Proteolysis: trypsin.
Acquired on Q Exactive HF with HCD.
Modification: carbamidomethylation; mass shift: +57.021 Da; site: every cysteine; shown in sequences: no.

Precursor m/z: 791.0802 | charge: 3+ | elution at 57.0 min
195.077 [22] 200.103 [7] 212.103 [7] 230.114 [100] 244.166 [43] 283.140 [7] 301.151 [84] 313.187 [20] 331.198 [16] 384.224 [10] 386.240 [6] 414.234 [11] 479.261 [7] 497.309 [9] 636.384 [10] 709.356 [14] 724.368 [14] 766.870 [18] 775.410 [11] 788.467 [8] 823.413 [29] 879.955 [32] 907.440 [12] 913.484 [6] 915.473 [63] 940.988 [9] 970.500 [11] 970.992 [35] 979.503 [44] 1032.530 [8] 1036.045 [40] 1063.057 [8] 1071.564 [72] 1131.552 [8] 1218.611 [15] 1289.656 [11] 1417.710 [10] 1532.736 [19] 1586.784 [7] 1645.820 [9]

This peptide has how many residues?
The peptide is 21 residues long.

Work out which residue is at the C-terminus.
Lysine, i.e. K.

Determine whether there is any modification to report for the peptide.
Modifications to report: none.

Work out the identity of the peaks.
y2 +PK (244.166); y3 +S (331.198); y7 (788.467); y9 +ED (1032.530); y10 +W (1218.611); y11 +A (1289.656); y12 +Q (1417.710); y12^2 (709.356); y13 +D (1532.736); y13^2 (766.870); y14 +I (1645.820); y14^2 (823.413); y15^2 +L (879.955); y16^2 +A (915.473); y17^2 +Q (979.503); y18^2 +L (1036.045); y19^2 +A (1071.564); b2 +TQ (230.114); b3 +A (301.151); b4 +L (414.234); y3-H2O (313.187); y17-H2O^2 (970.500); y17-NH3^2 (970.992); y19-NH3^2 (1063.057); b2-H2O (212.103); b3-H2O (283.140); a4 (386.240); internal QA (200.103); internal ALQA (384.224)

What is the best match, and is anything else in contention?
TQALQALIDQAWEDRTSLSPK, 99%

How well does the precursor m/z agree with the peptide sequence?
Calc. m/z 791.0799, error +0.4 ppm.

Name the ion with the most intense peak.
The m/z 230.114 peak is b2, meaning the first 2 residues (TQ), charge 1+.

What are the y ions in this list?
y2, y3, y7, y9, y10, y11, y12, y13, y14, y15, y16, y17, y18 and y19.

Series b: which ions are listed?
b2, b3 and b4.